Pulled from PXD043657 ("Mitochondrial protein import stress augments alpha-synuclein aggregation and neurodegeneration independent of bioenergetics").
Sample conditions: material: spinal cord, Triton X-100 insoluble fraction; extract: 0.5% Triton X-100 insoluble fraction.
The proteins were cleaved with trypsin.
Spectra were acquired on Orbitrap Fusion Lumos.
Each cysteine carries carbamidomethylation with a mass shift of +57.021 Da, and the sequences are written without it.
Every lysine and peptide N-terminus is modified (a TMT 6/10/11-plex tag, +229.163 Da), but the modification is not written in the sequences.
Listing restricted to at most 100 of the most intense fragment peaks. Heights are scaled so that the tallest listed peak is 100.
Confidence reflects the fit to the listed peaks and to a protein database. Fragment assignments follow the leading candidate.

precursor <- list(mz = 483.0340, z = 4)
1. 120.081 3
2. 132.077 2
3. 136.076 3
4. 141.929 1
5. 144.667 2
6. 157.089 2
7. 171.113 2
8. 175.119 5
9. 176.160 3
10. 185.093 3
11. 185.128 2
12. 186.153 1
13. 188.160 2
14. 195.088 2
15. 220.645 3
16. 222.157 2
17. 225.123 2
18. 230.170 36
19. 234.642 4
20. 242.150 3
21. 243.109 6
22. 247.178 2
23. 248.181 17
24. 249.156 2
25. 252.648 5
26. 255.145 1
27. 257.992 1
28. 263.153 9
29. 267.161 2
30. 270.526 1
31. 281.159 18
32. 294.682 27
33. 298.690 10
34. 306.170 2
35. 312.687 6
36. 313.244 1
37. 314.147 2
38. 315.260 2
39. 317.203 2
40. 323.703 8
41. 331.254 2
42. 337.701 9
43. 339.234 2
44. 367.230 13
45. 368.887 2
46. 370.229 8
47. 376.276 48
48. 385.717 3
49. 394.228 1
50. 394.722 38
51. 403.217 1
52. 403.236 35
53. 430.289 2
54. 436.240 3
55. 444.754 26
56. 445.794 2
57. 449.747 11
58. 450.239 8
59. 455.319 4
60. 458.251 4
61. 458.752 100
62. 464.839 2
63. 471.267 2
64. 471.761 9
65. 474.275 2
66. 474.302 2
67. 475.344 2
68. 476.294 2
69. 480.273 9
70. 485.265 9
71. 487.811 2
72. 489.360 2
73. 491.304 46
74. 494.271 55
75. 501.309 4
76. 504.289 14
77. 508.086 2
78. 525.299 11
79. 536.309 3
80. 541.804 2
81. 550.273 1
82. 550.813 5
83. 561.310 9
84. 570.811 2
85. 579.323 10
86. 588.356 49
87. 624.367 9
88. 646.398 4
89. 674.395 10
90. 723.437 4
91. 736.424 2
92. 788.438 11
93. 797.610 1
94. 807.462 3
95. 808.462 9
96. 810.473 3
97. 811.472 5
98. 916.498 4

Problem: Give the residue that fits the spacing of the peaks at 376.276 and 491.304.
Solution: The step is 115.028; aspartate (D) has residue mass 115.027 and matches it.

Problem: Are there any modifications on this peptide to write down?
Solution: No, there is none to report.

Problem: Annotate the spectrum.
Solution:
y1: 376.276
y2: 491.304
y3: 588.356
y3(2+): 294.682
b1: 367.230
b2: 504.289
b2(2+): 252.648
b3: 561.310
b3(2+): 281.159
b4: 674.395
b4(2+): 337.701
b5: 788.438
b5(2+): 394.722
b6: 916.498
b6(2+): 458.752
b6(3+): 306.170
b7(2+): 494.271
b8(2+): 550.813
b9(2+): 579.323
b12(3+): 480.273
y2-NH3: 474.275
b5-H2O(2+): 385.717
b6-H2O(2+): 449.747
b6-NH3(2+): 450.239
b7-H2O(2+): 485.265
b8-H2O(2+): 541.804
b9-NH3(2+): 570.811
a1: 339.234
a2: 476.294
a4: 646.398
int GI: 171.113
int AL: 185.128
int HG: 195.088
int ALG: 242.150
int NQ: 243.109
int NQA: 314.147
intact tag: 230.170

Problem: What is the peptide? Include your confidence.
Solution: HHGINQALGALPDK, confident

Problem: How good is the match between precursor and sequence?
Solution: Compared with the calculated m/z (483.0322), the error amounts to +3.7 ppm.